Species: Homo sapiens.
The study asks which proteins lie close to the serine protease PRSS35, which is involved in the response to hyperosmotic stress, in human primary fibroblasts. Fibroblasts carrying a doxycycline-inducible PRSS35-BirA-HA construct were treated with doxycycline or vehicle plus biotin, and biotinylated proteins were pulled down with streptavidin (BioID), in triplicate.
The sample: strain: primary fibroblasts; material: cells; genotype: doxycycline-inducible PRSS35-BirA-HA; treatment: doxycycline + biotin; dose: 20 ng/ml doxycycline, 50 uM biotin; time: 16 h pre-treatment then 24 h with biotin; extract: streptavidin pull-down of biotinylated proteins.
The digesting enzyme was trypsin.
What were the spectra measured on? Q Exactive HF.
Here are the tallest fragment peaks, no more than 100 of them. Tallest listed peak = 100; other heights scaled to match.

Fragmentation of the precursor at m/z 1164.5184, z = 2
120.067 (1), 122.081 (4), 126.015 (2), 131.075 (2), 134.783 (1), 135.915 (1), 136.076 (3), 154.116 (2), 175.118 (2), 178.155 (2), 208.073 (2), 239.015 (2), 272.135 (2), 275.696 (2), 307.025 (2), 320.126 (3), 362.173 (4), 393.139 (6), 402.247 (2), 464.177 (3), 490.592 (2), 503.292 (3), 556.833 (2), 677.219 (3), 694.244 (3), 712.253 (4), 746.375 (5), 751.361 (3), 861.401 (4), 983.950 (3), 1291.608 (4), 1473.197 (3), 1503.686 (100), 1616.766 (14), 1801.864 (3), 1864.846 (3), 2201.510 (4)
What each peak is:
immonium Y	136.076
y1	175.118
y2-NH3	272.135
internal-ATM[Oxidation]	320.126
internal-TM[Oxidation]L	362.173
b3	393.139
y3	402.247
b4	464.177
y4	503.292
b6-H2O	694.244
b6	712.253
y6	746.375
y7	861.401
y11	1291.608
y13	1503.686
y14	1616.766
y16	1864.846
Best match: NDYATM[Oxidation]LPDSTEIDQDTINR
Confidence: 99%
Calculated mass: 2327.0223 Da | Intensity explained: 79% | Bond coverage: 10 of 19 | Source protein: Collagen alpha-2(VI) chain (COL6A2, P12110) | Position in protein: 214-233